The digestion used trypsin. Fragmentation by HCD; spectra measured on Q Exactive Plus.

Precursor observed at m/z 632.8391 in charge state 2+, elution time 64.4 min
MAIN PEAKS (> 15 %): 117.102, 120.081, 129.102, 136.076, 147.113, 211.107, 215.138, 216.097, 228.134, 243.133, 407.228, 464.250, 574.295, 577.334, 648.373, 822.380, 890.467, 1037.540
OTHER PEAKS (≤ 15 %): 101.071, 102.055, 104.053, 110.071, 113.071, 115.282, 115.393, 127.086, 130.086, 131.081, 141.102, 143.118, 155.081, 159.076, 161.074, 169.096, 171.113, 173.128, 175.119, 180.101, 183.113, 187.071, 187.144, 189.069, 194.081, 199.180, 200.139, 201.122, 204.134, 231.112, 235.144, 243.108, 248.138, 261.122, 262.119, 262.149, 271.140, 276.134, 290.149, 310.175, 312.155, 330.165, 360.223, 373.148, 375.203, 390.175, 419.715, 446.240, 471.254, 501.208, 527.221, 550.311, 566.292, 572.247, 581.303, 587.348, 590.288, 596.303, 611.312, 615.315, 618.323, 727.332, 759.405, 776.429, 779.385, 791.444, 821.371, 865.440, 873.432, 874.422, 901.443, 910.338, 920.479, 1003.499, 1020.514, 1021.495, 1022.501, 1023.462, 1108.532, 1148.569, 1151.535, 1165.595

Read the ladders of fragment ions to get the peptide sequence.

Precursor neutral mass is 1263.664 Da (m/z 632.8391, charge state 2+).

The y ions, taken from the C-terminus, build up from water plus a proton (19.018):
y1 147.113: +128.095 = K
y2 310.175: +163.062 = Y
y3 407.228: +97.053 = P
y4 464.250: +57.022 = G
y5 577.334: +113.084 = L/I
y6 648.373: +71.039 = A
y7 776.429: +128.056 = Q
y8 890.467: +114.038 = N
y9 1037.540: +147.073 = F
y10 1165.595: +128.055 = Q
Subtract the last y ion from the whole peptide (MH+): 99.08 = V

The b-ion series, read from the N-terminus, with a start of 1.007 (one proton):
b2 228.134: +227.127 = a gap that could be A + R, or L/I + N, or Q + V
b3 375.203: +147.069 = F

It matches VQFNQALGPYK, which is 1263.661 Da by calculation. Caveat: nothing in these steps tells L from I.

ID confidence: 0.99
Annotation: 101.071 [imm. Q] | 120.081 [imm. F] | 127.086 [int(GP-CO)] | 129.102 [y1-H2O] | 130.086 [y1-NH3] | 136.076 [imm. Y] | 143.118 [int(LG-CO)] | 147.113 [y1] | 155.081 [int(GP)] | 171.113 [int(LG)] | 200.139 [a2] | 211.107 [b2-NH3] | 228.134 [b2] | 243.108 [int(NQ)] | 248.138 [int(QF-CO)] | 261.122 [int(PY)] | 262.119 [int(FN)] | 276.134 [int(QF)] | 310.175 [y2] | 375.203 [b3] | 390.175 [int(QFN)] | 407.228 [y3] | 446.240 [y4-H2O] | 464.250 [y4] | 577.334 [y5] | 648.373 [y6] | 759.405 [y7-NH3] | 776.429 [y7] | 890.467 [y8] | 1020.514 [y9-NH3] | 1037.540 [y9] | 1148.569 [y10-NH3] | 1165.595 [y10]
Probable second peptide in the scan: SAGMEGFVQGVGK [z=2] - 159.076 [b2] | 204.134 [y2] | 216.097 [b3] | 360.223 [y4] | 587.348 [y6] | 791.444 [y8] | 920.479 [y9]